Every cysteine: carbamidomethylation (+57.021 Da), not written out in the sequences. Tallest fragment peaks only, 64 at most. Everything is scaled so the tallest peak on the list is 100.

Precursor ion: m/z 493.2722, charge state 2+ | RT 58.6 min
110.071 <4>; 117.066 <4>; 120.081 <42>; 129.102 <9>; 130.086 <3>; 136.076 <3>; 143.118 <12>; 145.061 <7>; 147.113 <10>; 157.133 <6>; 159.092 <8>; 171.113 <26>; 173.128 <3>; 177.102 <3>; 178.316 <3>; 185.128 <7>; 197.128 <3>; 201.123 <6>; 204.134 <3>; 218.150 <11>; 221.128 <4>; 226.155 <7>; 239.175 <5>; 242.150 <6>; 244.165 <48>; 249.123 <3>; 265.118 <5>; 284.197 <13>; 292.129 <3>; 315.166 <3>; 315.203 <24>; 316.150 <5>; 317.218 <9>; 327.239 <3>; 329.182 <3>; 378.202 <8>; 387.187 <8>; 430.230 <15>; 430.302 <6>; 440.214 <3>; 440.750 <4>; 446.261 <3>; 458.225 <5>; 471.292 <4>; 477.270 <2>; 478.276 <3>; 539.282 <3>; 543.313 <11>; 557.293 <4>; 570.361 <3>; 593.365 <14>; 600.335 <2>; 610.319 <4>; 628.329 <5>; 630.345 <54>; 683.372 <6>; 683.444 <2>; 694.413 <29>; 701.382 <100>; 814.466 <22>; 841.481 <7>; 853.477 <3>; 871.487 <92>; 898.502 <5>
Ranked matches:
- SGFTYLVAK | 99%
Mods: none | Chemical formula: C47H72N10O13 | Calculated monoisotopic mass: 984.5280 Da | Precursor error: +1.8 ppm | Cleavages seen: 8 of 8 | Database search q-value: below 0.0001 | Precursor neutral mass: 984.530 Da | Order taken from the database: none
Fragment annotation: 120.081 -> immonium F | 694.413 -> y6 | 593.365 -> y5 | 218.150 -> y2 | 147.113 -> y1 | 129.102 -> y1-H2O | 317.218 -> y3 | 378.202 -> internal TYL | 145.061 -> b2 | 841.481 -> y7 | 201.123 -> y2-NH3 | 430.302 -> y4 | 898.502 -> y8 | 117.066 -> a2 | 440.750 -> y8-H2O++ | 136.076 -> immonium Y | 130.086 -> y1-NH3 | 292.129 -> b3 | 477.270 -> internal TYLV
Likely co-fragmented peptide: IGIASLDAPK, charge 2, m/z 492.79; its peaks: 171.113 -> b2 | 244.165 -> y2 | 284.197 -> b3 | 315.203 -> y3 | 430.230 -> y4 | 543.313 -> y5 | 630.345 -> y6 | 701.382 -> y7 | 814.466 -> y8 | 871.487 -> y9

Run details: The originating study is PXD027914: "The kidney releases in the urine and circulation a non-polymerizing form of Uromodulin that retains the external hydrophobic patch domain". Conditions of this sample: organism: Homo sapiens; method: Orbitrap Fusion Lumos, trypsin digest, EThcD. Protease for the digest: trypsin. The experiment used HCD for fragmentation.